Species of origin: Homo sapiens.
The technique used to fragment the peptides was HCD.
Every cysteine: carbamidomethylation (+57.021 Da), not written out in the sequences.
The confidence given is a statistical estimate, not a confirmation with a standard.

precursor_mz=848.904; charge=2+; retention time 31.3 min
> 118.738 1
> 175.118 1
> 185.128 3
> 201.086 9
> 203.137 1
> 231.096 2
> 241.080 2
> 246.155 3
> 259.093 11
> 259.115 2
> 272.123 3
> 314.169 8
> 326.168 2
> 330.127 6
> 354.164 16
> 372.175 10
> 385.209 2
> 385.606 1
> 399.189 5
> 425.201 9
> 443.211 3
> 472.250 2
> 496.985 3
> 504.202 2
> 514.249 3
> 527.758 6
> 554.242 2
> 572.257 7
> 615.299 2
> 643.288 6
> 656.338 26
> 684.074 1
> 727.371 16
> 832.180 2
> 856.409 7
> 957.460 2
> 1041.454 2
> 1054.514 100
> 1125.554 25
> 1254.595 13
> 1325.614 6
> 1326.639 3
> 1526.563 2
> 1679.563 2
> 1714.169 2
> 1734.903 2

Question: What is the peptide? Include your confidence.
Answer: EELAEAPTEAPSPEAR 99%

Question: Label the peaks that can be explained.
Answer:
175.118  y1+
185.128  internal LA
201.086  internal AE
231.096  a2+
241.080  b2-H2O+
246.155  y2+
259.093  b2+
272.123  internal AEA
314.169  internal ELA
354.164  b3-H2O+
372.175  b3+
385.209  internal LAEA
399.189  internal EAPT
425.201  b4-H2O+
443.211  b4+
472.250  y4+
527.758  y10++
554.242  b5-H2O+
572.257  b5+
615.299  a6+
643.288  b6+
656.338  y6+
727.371  y7+
856.409  y8+
957.460  y9+
1041.454  b10+
1054.514  y10+
1125.554  y11+
1254.595  y12+
1325.614  y13+

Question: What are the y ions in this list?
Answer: y1, y2, y4, y6, y7, y8, y9, y10, y11, y12 and y13.

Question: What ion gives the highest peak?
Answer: The ion observed at m/z 1054.514 is y10+. It represents the last 10 residues (PTEAPSPEAR), charge 1+.

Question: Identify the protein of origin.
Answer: Scaffold attachment factor B1 (SAFB, Q15424), residues 333 to 348; number of other genes with the same peptide: 1.